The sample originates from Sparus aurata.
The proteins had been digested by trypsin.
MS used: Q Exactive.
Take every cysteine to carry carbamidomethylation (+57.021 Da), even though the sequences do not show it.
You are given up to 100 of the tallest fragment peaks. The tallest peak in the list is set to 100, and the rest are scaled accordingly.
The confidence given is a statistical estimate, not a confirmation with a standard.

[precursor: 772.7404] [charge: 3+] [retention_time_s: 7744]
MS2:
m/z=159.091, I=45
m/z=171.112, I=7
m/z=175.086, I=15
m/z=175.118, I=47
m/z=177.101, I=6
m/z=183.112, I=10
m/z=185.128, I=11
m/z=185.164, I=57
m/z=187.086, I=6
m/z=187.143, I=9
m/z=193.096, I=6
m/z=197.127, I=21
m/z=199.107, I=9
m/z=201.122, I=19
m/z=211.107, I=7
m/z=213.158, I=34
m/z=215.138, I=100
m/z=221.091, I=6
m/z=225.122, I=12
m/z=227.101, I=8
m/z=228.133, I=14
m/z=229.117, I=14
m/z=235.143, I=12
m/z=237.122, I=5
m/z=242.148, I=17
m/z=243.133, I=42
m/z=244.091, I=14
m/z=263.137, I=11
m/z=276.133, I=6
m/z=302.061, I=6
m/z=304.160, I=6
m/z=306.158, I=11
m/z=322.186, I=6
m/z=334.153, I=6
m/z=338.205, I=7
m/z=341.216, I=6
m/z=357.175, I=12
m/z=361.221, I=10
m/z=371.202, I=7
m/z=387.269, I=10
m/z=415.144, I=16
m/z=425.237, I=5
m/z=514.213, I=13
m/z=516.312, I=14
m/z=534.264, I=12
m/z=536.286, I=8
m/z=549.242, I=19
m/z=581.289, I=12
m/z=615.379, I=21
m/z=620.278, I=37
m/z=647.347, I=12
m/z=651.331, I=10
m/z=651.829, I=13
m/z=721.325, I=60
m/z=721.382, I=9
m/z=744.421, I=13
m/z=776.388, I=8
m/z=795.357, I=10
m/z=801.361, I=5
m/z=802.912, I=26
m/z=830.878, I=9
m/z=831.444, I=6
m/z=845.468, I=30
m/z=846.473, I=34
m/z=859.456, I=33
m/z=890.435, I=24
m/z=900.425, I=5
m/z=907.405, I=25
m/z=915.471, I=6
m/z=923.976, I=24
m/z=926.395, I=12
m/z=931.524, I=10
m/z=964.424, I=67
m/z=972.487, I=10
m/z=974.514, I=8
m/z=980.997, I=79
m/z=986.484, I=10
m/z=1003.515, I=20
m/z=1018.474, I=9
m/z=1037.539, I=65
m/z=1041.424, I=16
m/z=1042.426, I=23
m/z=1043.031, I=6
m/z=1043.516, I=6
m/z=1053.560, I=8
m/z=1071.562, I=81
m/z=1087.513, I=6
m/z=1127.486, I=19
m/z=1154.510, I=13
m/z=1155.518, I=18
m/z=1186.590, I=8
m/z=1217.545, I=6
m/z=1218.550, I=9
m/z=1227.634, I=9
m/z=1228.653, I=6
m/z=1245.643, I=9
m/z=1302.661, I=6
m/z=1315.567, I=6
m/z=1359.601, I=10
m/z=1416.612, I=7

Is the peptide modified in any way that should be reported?
No modification to report.

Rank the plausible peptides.
EIINELYRVDPETEVELVR (99%)

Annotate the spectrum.
175.12: y_1, 215.14: a_2, 225.12: b_2-H2O, 243.13: b_2, 338.21: b_3-H2O, 341.22: int IIN, 357.18: int INE, 371.20: int RVD, 387.27: y_3, 516.31: y_4, 534.26: int YRVD, 536.29: y_9^2, 581.29: b_5-H2O, 615.38: y_5, 721.38: y_12^2, 744.42: y_6, 802.91: y_13^2, 845.47: y_7, 859.46: y_14^2, 915.47: y_15-NH3^2, 923.98: y_15^2, 972.49: y_16-NH3^2, 974.51: y_8, 981.00: y_16^2, 1037.54: y_17^2, 1053.56: y_9-H2O, 1071.56: y_9, 1186.59: y_10, 1227.63: b_10-H2O, 1245.64: b_10